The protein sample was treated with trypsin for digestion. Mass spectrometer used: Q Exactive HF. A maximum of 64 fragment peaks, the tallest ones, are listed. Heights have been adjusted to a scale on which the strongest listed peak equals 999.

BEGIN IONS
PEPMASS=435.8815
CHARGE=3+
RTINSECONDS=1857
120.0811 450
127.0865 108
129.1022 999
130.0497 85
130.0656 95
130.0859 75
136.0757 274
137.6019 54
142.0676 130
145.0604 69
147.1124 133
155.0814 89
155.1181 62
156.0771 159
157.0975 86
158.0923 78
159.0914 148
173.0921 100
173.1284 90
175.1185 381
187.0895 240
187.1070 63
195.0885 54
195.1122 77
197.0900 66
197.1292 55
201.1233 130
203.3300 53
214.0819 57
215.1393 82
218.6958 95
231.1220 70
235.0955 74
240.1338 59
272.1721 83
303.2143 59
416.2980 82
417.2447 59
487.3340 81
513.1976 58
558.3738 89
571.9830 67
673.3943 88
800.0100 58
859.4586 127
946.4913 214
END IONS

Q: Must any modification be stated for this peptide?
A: No modifications to list.

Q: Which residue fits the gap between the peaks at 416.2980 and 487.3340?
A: A difference of 71.0360 is observed; it matches alanine (A), residue mass 71.0371.

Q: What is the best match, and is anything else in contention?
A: MMPSGEDAAIKR, 0.99

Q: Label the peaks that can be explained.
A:
175.1185  y1
946.4913  y9
859.4586  y8
558.3738  y5
673.3943  y6
416.2980  y3
487.3340  y4
158.0923  y1-NH3
235.0955  a2
303.2143  y2